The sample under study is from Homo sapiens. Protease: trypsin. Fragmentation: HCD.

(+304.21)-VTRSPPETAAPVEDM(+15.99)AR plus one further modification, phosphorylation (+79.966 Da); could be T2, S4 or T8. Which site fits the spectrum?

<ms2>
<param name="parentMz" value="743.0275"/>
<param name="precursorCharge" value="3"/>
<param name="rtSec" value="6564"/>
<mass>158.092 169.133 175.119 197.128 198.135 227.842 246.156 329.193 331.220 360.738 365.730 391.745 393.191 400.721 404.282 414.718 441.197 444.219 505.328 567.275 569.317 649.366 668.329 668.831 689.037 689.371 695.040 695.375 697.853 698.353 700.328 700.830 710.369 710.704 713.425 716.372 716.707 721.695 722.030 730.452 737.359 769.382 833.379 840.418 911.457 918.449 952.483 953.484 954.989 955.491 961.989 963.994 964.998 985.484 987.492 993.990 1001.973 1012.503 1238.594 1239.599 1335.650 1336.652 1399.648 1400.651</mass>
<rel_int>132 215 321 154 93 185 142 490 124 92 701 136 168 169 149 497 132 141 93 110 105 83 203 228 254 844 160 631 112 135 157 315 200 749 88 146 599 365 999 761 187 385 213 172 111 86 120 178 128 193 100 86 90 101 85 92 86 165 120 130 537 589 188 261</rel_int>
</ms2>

It sits on S4: (+304.21)-VTRS(+79.97)PPETAAPVEDM(+15.99)AR. Compatible with b3^2 at 331.220 and b2 at 505.328: S4. Not compatible: T2. The observation of b4^2 at 414.718, y13^2 at 700.328 and y13 at 1399.648 is consistent with S4 and inconsistent with T8.

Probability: 99%
Matched peaks: 175.119: y1 | 246.156: y2 | 393.191: y3 | 833.379: y7 | 1399.648: y13 | 700.328: y13^2 | 404.282: b1 | 505.328: b2 | 331.220: b3^2 | 414.718: b4^2 | 697.853: b10^2 | 158.092: y1-NH3 | 329.193: y3-CH4SO | 444.219: y4-CH4SO | 769.382: y7-CH4SO | 840.418: y8-CH4SO | 911.457: y9-CH4SO | 1012.503: y10-CH4SO | 1238.594: y12-CH4SO | 1335.650: y13-CH4SO | 668.329: y13-CH4SO^2 | 730.452: b4-H3PO4 | 365.730: b4-H3PO4^2 | 710.369: precursor-H3PO4^3 | 721.695: precursor-CH4SO^3 | 737.359: precursor-NH3^3 | 441.197: int. PVED | 567.275: int. PPETAA | 668.831: y13-CH4SO^2 iso1 | 698.353: b10^2 iso1 | 1239.599: y12-CH4SO iso1 | 1336.652: y13-CH4SO iso1 | 1400.651: y13 iso1